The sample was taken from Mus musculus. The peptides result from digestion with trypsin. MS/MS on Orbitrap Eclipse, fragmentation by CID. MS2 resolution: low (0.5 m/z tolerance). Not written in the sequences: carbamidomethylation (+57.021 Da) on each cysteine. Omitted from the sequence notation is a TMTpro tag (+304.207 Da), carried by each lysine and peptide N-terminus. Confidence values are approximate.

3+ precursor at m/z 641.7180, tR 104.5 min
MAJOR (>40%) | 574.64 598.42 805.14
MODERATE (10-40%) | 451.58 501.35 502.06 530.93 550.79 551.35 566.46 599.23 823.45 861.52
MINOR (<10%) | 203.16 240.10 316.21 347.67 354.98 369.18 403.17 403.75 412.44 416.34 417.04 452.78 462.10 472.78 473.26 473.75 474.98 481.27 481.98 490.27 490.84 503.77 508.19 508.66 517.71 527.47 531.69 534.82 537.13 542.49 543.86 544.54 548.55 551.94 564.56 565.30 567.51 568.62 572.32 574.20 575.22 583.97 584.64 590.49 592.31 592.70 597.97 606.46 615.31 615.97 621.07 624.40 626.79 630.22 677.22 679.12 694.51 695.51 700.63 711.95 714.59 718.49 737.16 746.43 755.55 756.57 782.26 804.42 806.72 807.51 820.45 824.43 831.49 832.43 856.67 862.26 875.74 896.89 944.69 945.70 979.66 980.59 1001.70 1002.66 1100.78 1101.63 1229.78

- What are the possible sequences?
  {"IVSNLLGVEQDK": "99%"}

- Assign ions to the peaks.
  412.44: y4^2
451.58: y1
452.78: y1 isotope
490.27: y6^2
501.35: b7^2
551.35: b8^2
566.46: y2
567.51: y2 isotope
694.51: y3
695.51: y3 isotope
737.16: b11^2
823.45: y4
824.43: y4 isotope
831.49: b5
832.43: b5 isotope
944.69: b6
945.70: b6 isotope
979.66: y6
980.59: y6 isotope
1001.70: b7
1002.66: b7 isotope
1100.78: b8
1101.63: b8 isotope

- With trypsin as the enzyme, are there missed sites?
  None were missed.